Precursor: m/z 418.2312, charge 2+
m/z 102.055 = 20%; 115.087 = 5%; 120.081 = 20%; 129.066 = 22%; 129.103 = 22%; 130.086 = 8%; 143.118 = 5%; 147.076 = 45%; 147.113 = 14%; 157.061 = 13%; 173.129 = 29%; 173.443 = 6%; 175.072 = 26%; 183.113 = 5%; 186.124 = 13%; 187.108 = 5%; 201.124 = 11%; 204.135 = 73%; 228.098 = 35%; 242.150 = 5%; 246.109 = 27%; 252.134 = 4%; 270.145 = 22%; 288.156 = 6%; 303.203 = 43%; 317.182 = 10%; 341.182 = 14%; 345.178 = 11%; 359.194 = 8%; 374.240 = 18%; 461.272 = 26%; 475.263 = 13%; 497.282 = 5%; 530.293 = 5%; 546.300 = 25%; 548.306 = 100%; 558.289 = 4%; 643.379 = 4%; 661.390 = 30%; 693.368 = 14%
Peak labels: 147.113 -> y1 +K, 204.135 -> y2 +G, 303.203 -> y3 +V, 374.240 -> y4 +A, 461.272 -> y5 +S, 548.306 -> y6 +S, 661.390 -> y7 +L, 175.072 -> b2 +SS, 288.156 -> b3 +L, 129.103 -> y1-H2O, 130.086 -> y1-NH3, 186.124 -> y2-H2O, 187.108 -> y2-NH3, 530.293 -> y6-H2O, 643.379 -> y7-H2O, 157.061 -> b2-H2O, 270.145 -> b3-H2O, 147.076 -> a2, 173.129 -> int. SL-CO, 183.113 -> int. SL-H2O, 201.124 -> int. SL, 228.098 -> int. SSA-H2O, 246.109 -> int. SSA, 345.178 -> int. SSAV, 359.194 -> int. LSSA
Likeliest peptide: SSLSSAVGK
ID confidence: confident
Modified residues: none
Formula: C34H62N10O14
Calculated monoisotopic mass: 834.4447 Da
Explained intensity: 78%
Bond coverage: 7 of 8
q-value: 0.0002
From protein: Centrosomal protein of 164 kDa (CEP164, Q9UPV0)
Position in protein: 291-299
Species: Homo sapiens
Observed mass: 834.448 Da
Residues the ladder does not order: none

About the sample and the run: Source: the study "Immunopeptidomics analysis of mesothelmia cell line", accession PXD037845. Organism of origin: Homo sapiens. The peptides were analyzed without enzymatic digestion. The spectra were recorded on Orbitrap Fusion.